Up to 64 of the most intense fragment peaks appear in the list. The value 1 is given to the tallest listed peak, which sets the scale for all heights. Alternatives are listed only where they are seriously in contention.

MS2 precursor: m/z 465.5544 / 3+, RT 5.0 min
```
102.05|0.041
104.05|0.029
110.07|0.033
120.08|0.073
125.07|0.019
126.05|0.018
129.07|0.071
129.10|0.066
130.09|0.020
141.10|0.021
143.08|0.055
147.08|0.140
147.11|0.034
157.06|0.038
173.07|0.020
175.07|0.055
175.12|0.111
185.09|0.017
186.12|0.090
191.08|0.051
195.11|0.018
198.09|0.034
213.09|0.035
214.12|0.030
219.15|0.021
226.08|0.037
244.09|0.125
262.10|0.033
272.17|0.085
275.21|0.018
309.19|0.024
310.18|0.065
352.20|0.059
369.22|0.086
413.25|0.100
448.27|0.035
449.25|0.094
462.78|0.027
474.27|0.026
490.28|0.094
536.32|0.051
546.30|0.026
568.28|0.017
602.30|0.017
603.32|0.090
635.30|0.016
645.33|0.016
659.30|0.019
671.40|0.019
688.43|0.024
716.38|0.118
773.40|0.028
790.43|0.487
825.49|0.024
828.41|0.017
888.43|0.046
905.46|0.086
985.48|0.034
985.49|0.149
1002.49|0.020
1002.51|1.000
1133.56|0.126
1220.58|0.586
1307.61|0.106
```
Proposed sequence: SSSMPDSGRPAFR
Estimated confidence: firm
Modifications: none | Formula: C57H91N19O20S | Calculated mass: 1393.6408 Da | Mass error: +0.4 ppm | Explained intensity: 65% | Bond coverage: 8 of 12 | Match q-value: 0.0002 | Residues the ladder does not order: S7-R9, P10-F12
Annotation: 104.05 [imm. M], 120.08 [imm. F], 147.08 [a2], 157.06 [b2-H2O], 175.07 [b2], 175.12 [y1], 185.09 [int PD-CO], 213.09 [int PD], 244.09 [b3-H2O], 262.10 [b3], 490.28 [y4], 790.43 [y7], 888.43 [y8-NH3], 905.46 [y8], 985.49 [y9-NH3], 1002.51 [y9], 1133.56 [y10], 1220.58 [y11], 1307.61 [y12]

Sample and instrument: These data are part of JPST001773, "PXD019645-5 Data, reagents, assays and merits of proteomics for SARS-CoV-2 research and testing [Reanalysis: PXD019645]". Proteolytic enzyme: trypsin. Recorded on Orbitrap Fusion Lumos.